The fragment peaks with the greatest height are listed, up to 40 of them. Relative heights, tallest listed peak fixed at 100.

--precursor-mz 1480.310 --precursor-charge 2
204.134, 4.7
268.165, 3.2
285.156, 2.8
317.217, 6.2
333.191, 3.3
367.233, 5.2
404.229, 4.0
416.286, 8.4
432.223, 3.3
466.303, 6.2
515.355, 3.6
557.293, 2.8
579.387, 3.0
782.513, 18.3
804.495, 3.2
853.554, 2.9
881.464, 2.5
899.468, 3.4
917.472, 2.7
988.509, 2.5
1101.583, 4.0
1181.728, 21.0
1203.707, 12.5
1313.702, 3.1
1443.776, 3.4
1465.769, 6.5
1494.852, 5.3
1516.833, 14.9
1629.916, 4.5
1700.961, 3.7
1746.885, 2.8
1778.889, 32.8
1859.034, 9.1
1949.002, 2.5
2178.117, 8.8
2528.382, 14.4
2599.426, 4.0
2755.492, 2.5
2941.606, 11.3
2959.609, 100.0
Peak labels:
* 204.134 = y2
* 268.165 = internal VAP
* 285.156 = internal GGVA
* 317.217 = y3
* 367.233 = internal PGLV
* 404.229 = a5
* 416.286 = y4
* 432.223 = b5
* 466.303 = internal PGLVV
* 515.355 = y5
* 557.293 = internal PTTSVA
* 579.387 = internal PGLVVI
* 782.513 = y8
* 853.554 = y9
* 899.468 = b10-H2O
* 917.472 = b10
* 988.509 = b11
* 1101.583 = b12
* 1181.728 = y13
* 1443.776 = b16
* 1516.833 = y16
* 1629.916 = y17
* 1700.961 = y18
* 1778.889 = b19
* 1859.034 = y20
* 1949.002 = b21
* 2178.117 = b24
* 2528.382 = y27
* 2599.426 = y28
* 2755.492 = y30
* 2959.609 = prec
Putative IDs:
#1 FGGVAPTTSVALGTALPTDGIGTAPGLVVIGK with a sodium ion in place of a proton (+21.982 Da); the site is not settled: fairly high, 90%
Protein: IPTL-CTERM protein sorting domain-containing protein (MELA_00855, A0A564ZIL9)
Residues: 174-205
Species: Candidatus Methylomirabilis
Measured neutral mass: 2958.605 Da

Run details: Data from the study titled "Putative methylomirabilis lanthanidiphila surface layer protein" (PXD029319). The analysed material came from Candidatus Methylomirabilis lanthanidiphila. Sample conditions: material: enriched S-layer patches from bioreactor enrichment culture; medium: nitrite mineral medium with methane; extract: S-layer enrichment (SDS boiling, ultracentrifugation). Digestion of the proteins employed trypsin. Measured on Q Exactive.